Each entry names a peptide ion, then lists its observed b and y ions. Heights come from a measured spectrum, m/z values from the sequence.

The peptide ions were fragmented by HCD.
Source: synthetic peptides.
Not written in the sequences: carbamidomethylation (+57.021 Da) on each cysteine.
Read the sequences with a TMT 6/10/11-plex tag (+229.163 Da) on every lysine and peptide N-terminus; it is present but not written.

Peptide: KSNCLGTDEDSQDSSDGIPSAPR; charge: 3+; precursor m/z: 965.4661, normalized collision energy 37
ion 175.119: 10 <y1>;
ion 264.150: 2 <y5 2+>;
ion 272.172: 18 <y2>;
ion 294.218: 4 <b1 2+>;
ion 337.734: 3 <b2 2+>;
ion 343.209: 9 <y3>;
ion 394.755: 12 <b3 2+>;
ion 430.241: 8 <y4>;
ion 474.770: 41 <b4 2+>;
ion 527.294: 98 <y5>;
ion 531.312: 25 <b5 2+>;
ion 559.823: 29 <b6 2+>;
ion 587.428: 12 <b1>;
ion 610.347: 14 <b7 2+>;
ion 640.378: 6 <y6>;
ion 667.861: 91 <b8 2+>;
ion 674.460: 4 <b2>;
ion 697.399: 100 <y7>;
ion 732.382: 18 <b9 2+>;
ion 788.503: 9 <b3>;
ion 789.895: 67 <b10 2+>;
ion 812.426: 12 <y8>;
ion 833.411: 13 <b11 2+>;
ion 897.441: 10 <b12 2+>;
ion 899.458: 15 <y9>;
ion 948.534: 8 <b4>;
ion 954.954: 29 <b13 2+>;
ion 986.490: 47 <y10>;
ion 998.470: 4 <b14 2+>;
ion 1041.986: 2 <b15 2+>;
ion 1061.618: 8 <b5>;
ion 1099.500: 12 <b16 2+>;
ion 1101.517: 26 <y11>;
ion 1118.639: 6 <b6>;
ion 1128.010: 13 <b17 2+>;
ion 1184.552: 2 <b18 2+>;
ion 1219.687: 3 <b7>;
ion 1229.576: 7 <y12>;
ion 1316.608: 22 <y13>;
ion 1334.714: 7 <b8>;
ion 1360.640: 3 <b22 2+>;
ion 1431.635: 8 <y14>;
ion 1463.756: 2 <b9>;
ion 1560.677: 7 <y15>;
ion 1578.783: 4 <b10>;
ion 1675.704: 3 <y16>;
ion 1833.773: 3 <y18>

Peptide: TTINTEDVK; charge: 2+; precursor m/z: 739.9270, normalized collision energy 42
ion 331.218: 71 <b1>;
ion 376.276: 89 <y1>;
ion 432.266: 96 <b2>;
ion 475.344: 100 <y2>;
ion 545.350: 39 <b3>;
ion 590.371: 24 <y3>;
ion 659.393: 34 <b4>;
ion 719.414: 10 <y4>;
ion 760.440: 9 <b5>;
ion 820.461: 13 <y5>;
ion 889.483: 13 <b6>;
ion 934.504: 20 <y6>;
ion 1004.510: 58 <b7>

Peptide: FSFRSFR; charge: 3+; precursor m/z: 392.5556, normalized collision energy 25
ion 175.119: 56 <y1>;
ion 205.113: 6 <y3 2+>;
ion 283.164: 6 <y4 2+>;
ion 322.187: 24 <y2>;
ion 356.698: 7 <y5 2+>;
ion 377.239: 28 <b1>;
ion 384.224: 47 <b4 2+>;
ion 400.214: 17 <y6 2+>;
ion 409.219: 100 <y3>;
ion 427.740: 31 <b5 2+>;
ion 464.271: 97 <b2>;
ion 501.274: 57 <b6 2+>;
ion 611.339: 26 <b3>

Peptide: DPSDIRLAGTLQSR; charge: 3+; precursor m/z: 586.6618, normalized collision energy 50
ion 175.119: 61 <y1>;
ion 262.151: 9 <y2>;
ion 345.197: 100 <b1>;
ion 390.210: 7 <y3>;
ion 442.250: 7 <b2>;
ion 457.251: 5 <b6 2+>;
ion 501.296: 10 <y9 2+>;
ion 503.294: 6 <y4>;
ion 529.282: 12 <b3>;
ion 557.838: 15 <y10 2+>;
ion 577.822: 3 <b9 2+>;
ion 604.341: 5 <y5>;
ion 615.352: 1 <y11 2+>;
ion 644.309: 79 <b4>;
ion 661.363: 18 <y6>;
ion 707.394: 2 <y13 2+>;
ion 732.400: 27 <y7>;
ion 757.393: 5 <b5>;
ion 845.484: 24 <y8>

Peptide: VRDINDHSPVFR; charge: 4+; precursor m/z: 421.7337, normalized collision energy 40
ion 175.119: 41 <y1>;
ion 243.174: 4 <b2 2+>;
ion 259.658: 10 <y4 2+>;
ion 300.687: 25 <b3 2+>;
ion 322.187: 25 <y2>;
ion 329.239: 7 <b1>;
ion 357.229: 3 <b4 2+>;
ion 360.531: 2 <b7 3+>;
ion 389.542: 1 <b8 3+>;
ion 414.250: 25 <b5 2+>;
ion 421.256: 31 <y3>;
ion 471.764: 100 <b6 2+>;
ion 518.309: 45 <y4>;
ion 540.293: 5 <b7 2+>;
ion 600.367: 3 <b3>;
ion 605.341: 9 <y5>;
ion 827.494: 5 <b5>;
ion 942.521: 4 <b6>

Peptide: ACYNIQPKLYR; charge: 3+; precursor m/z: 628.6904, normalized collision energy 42
ion 175.119: 83 <y1>;
ion 301.207: 53 <b1>;
ion 338.182: 16 <y2>;
ion 451.266: 12 <y3>;
ion 453.292: 18 <y5 2+>;
ion 461.238: 100 <b2>;
ion 517.321: 5 <y6 2+>;
ion 573.863: 4 <y7 2+>;
ion 624.301: 39 <b3>;
ion 630.885: 3 <y8 2+>;
ion 712.417: 4 <y9 2+>;
ion 717.402: 8 <b8 2+>;
ion 738.344: 90 <b4>;
ion 773.944: 2 <b9 2+>;
ion 792.432: 7 <y10 2+>;
ion 808.524: 2 <y4>;
ion 851.428: 20 <b5>;
ion 855.476: 6 <b10 2+>;
ion 905.577: 35 <y5>;
ion 979.487: 13 <b6>;
ion 1033.636: 8 <y6>;
ion 1146.720: 6 <y7>;
ion 1260.763: 7 <y8>;
ion 1423.826: 3 <y9>

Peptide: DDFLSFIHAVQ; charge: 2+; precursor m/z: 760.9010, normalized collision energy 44
ion 147.076: 24 <y1>;
ion 246.145: 5 <y2>;
ion 345.197: 16 <b1>;
ion 454.241: 4 <y4>;
ion 460.224: 87 <b2>;
ion 602.814: 2 <b8 2+>;
ion 607.292: 69 <b3>;
ion 720.377: 55 <b4>;
ion 807.409: 100 <b5>;
ion 954.477: 63 <b6>;
ion 1067.561: 21 <b7>

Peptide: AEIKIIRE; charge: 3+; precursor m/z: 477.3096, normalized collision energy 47
ion 148.060: 3 <y1>;
ion 301.207: 24 <b1>;
ion 304.162: 11 <y2>;
ion 417.246: 8 <y3>;
ion 430.250: 76 <b2>;
ion 444.297: 1 <y5 2+>;
ion 450.800: 100 <b4 2+>;
ion 500.839: 8 <y6 2+>;
ion 507.342: 18 <b5 2+>;
ion 530.330: 8 <y4>;
ion 543.334: 23 <b3>;
ion 565.361: 5 <y7 2+>;
ion 887.588: 1 <y5>;
ion 1000.672: 1 <y6>

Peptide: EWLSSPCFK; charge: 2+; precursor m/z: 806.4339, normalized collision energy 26
ion 359.213: 47 <b1>;
ion 376.276: 25 <y1>;
ion 523.344: 9 <y2>;
ion 545.292: 33 <b2>;
ion 627.331: 8 <y8 2+>;
ion 658.376: 68 <b3>;
ion 745.408: 34 <b4>;
ion 780.428: 100 <y4>;
ion 832.440: 79 <b5>;
ion 867.460: 35 <y5>;
ion 954.492: 75 <y6>;
ion 1067.576: 23 <y7>;
ion 1089.524: 10 <b7>;
ion 1253.655: 52 <y8>

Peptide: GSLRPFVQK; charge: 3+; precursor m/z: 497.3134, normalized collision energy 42
ion 252.671: 1 <y2 2+>;
ion 287.192: 12 <b1>;
ion 322.208: 23 <b4 2+>;
ion 370.734: 2 <b5 2+>;
ion 374.224: 54 <b2>;
ion 376.276: 65 <y1>;
ion 424.266: 5 <y5 2+>;
ion 444.269: 10 <b6 2+>;
ion 487.308: 68 <b3>;
ion 493.803: 10 <b7 2+>;
ion 502.316: 5 <y6 2+>;
ion 504.334: 100 <y2>;
ion 557.832: 8 <b8 2+>;
ion 603.403: 39 <y3>;
ion 643.409: 5 <b4>;
ion 750.471: 12 <y4>;
ion 847.524: 32 <y5>;
ion 887.530: 1 <b6>;
ion 986.598: 4 <b7>;
ion 1114.657: 2 <b8>

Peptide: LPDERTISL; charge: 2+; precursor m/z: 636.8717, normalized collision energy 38
ion 132.102: 6 <y1>;
ion 219.134: 18 <y2>;
ion 332.218: 1 <y3>;
ion 343.254: 100 <b1>;
ion 420.742: 16 <b5 2+>;
ion 440.307: 2 <b2>;
ion 465.748: 1 <y8 2+>;
ion 471.266: 7 <b6 2+>;
ion 527.808: 6 <b7 2+>;
ion 555.334: 93 <b3>;
ion 571.324: 8 <b8 2+>;
ion 589.367: 13 <y5>;
ion 684.377: 10 <b4>;
ion 718.409: 88 <y6>;
ion 833.436: 2 <y7>;
ion 930.489: 43 <y8>

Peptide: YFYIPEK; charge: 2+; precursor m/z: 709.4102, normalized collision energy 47
ion 376.276: 52 <y1>;
ion 393.234: 100 <b1>;
ion 505.318: 10 <y2>;
ion 540.302: 74 <b2>;
ion 602.371: 47 <y3>;
ion 703.365: 29 <b3>;
ion 715.455: 4 <y4>;
ion 816.449: 3 <b4>

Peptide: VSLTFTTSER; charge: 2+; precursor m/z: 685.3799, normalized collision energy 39
ion 175.119: 100 <y1>;
ion 304.162: 8 <y2>;
ion 329.239: 71 <b1>;
ion 391.194: 11 <y3>;
ion 416.271: 45 <b2>;
ion 492.241: 7 <y4>;
ion 529.355: 34 <b3>;
ion 593.289: 6 <y5>;
ion 630.402: 55 <b4>;
ion 740.357: 11 <y6>;
ion 777.471: 30 <b5>;
ion 841.405: 14 <y7>;
ion 878.518: 16 <b6>;
ion 954.489: 10 <y8>;
ion 979.566: 5 <b7>;
ion 1041.521: 44 <y9>;
ion 1066.598: 2 <b8>;
ion 1195.641: 18 <b9>